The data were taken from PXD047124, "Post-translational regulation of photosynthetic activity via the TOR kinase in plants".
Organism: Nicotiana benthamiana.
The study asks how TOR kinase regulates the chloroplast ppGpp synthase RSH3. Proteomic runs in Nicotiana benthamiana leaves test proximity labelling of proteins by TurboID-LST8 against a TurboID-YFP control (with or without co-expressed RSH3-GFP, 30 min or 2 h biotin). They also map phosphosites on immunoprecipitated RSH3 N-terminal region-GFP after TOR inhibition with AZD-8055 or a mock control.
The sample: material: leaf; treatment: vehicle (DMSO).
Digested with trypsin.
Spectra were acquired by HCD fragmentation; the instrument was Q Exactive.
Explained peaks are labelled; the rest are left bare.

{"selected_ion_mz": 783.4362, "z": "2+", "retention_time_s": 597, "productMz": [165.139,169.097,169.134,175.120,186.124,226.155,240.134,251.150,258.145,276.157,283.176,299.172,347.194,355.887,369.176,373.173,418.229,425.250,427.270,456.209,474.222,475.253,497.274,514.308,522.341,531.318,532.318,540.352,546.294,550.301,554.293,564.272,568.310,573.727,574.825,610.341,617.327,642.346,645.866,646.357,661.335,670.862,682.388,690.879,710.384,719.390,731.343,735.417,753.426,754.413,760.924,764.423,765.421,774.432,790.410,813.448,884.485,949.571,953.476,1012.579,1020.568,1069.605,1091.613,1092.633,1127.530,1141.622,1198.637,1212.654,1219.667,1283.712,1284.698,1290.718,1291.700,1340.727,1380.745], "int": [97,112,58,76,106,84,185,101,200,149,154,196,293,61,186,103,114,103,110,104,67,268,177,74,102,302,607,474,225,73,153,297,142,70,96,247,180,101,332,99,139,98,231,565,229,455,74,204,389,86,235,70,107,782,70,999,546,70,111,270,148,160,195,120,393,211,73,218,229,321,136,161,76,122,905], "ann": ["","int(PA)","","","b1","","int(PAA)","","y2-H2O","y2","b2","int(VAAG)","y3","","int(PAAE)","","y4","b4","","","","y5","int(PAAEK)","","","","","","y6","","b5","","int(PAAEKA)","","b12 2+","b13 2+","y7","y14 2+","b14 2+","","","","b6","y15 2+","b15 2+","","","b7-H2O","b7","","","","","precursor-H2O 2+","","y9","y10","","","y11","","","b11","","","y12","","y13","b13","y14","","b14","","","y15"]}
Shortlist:
- [+57.0215]-KPAAEKAPVAAGAAEK, probability 45%
- K[+57.0215]PAAEKAPVAAGAAEK, probability 40%
From protein: Histone H2B (H2b, A2IBL2) | Position in protein: 13-28 | Precursor neutral mass: 1564.858 Da